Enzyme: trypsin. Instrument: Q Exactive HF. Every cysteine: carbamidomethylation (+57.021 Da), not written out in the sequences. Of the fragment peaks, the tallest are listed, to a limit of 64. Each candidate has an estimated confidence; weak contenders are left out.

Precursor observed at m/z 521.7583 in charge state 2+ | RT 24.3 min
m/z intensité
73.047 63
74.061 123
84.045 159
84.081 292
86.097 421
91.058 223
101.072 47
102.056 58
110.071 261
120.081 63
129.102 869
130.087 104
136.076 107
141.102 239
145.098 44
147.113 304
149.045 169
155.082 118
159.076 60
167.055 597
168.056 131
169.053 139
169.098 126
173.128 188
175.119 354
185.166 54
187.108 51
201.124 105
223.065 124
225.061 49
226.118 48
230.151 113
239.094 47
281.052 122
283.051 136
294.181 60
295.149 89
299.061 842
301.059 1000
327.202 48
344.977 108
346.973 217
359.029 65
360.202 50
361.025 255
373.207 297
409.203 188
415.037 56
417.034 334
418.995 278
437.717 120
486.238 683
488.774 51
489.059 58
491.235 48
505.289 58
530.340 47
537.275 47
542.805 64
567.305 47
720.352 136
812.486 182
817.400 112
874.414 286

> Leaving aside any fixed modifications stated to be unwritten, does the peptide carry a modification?
Nope.

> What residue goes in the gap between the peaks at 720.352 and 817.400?
A difference of 97.048 is observed; it matches proline (P), residue mass 97.053.

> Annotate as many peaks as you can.
86.097: immonium L/I, 141.102: a(2), 169.098: b(2), 175.119: y(1), 226.118: b(3), 360.202: y(3), 409.203: y(7)++, 437.717: y(8)++, 486.238: y(9)++, 720.352: y(6), 817.400: y(7), 874.414: y(8)

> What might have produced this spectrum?
1. APGPSCLANR (prob. 0.99)

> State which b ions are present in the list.
b2 and b3.

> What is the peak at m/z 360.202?
It is y(3) at m/z 360.202: the last 3 residues (ANR), charge 1+.

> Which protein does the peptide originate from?
Dumpy (A0A7M7QVF9), residues 2582 to 2591.